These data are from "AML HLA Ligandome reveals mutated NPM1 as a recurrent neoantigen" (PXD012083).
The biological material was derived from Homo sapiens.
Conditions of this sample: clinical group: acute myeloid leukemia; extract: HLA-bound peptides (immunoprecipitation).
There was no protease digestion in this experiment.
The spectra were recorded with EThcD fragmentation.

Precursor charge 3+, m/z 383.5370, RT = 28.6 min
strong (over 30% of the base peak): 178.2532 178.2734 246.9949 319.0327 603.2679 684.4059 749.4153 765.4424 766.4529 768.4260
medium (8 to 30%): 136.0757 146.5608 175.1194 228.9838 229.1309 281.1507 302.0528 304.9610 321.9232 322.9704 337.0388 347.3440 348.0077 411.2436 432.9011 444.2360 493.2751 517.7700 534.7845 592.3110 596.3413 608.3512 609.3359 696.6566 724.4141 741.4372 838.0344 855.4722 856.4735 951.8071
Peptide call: YNNGHRKFL
Certainty: 0.99
Mods: none
Molecular formula: C52H77N17O13
Calculated monoisotopic mass: 1147.5887 Da
Precursor error: +0.4 ppm
Matched intensity: 22%
Backbone bonds with an ion: 7 of 8
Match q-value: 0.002
Residues whose order the peaks leave open: R6-K7
Explained peaks:
| m/z | ion |
|---|---|
| 493.28 | y8^2 |
| 684.41 | z5 |
| 741.44 | z6 |
| 855.47 | z7 |
| 603.27 | c5 |
| 444.24 | c7^2 |
| 517.77 | c8^2 |
| 136.08 | imm(Y) |
| 856.47 | z7 iso1 |